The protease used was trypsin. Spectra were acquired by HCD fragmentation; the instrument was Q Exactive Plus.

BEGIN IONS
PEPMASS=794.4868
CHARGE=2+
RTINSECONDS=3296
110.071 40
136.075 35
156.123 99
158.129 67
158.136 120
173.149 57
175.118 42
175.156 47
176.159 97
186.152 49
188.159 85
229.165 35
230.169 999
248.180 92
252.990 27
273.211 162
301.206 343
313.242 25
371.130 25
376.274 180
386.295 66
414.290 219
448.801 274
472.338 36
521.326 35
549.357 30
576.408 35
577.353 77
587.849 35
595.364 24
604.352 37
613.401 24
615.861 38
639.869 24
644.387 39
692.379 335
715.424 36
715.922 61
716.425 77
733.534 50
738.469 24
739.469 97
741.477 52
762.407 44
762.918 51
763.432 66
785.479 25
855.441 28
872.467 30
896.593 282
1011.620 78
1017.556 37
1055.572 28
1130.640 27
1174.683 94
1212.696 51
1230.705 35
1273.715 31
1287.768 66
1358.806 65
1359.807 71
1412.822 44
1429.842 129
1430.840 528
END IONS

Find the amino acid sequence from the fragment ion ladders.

The precursor m/z of 794.4868 at charge 2+ translates to a neutral mass of 1586.959 Da.

We read the y series from the C-terminus, starting from water plus a proton (19.018):
y1 376.274: +357.256 = K(+229.16)
y2 733.534: +357.260 = K(+229.16)
y3 896.593: +163.059 = Y
y4 1011.620: +115.027 = D
y5 1174.683: +163.063 = Y
y6 1287.768: +113.085 = L/I
Subtract the last y ion from the whole peptide (MH+): 300.20 = A with the terminal +229.16

b ions, from the N-terminus, starting at a proton (1.007):
b1 301.206: +300.199 = A with the terminal +229.16
b2 414.290: +113.084 = L/I
b3 577.353: +163.063 = Y
b4 692.379: +115.026 = D
b5 855.441: +163.062 = Y
b6 1212.696: +357.255 = K(+229.16)
From the final b ion to the whole peptide (MH+ minus water): 357.26 = K(+229.16)

This spectrum was matched to (tmt)-ALYDYK(tmt)K(tmt), which has a computed mass of 1586.964 Da. Telling L from I takes more than these masses.

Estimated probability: 0.99
What each peak is: 230.17 [whole tag]; 301.21 [b1]; 692.38 [b4]; 896.59 [y3]; 414.29 [b2]; 376.27 [y1]; 273.21 [a1]; 1174.68 [y5]; 1011.62 [y4]; 577.35 [b3]; 1287.77 [y6]; 386.30 [a2]; 1212.70 [b6]; 733.53 [y2]; 644.39 [y6²⁺]; 587.85 [y5²⁺]; 136.08 [imm. Y]; 549.36 [a3]; 855.44 [b5]; 785.48 [prec-H2O²⁺]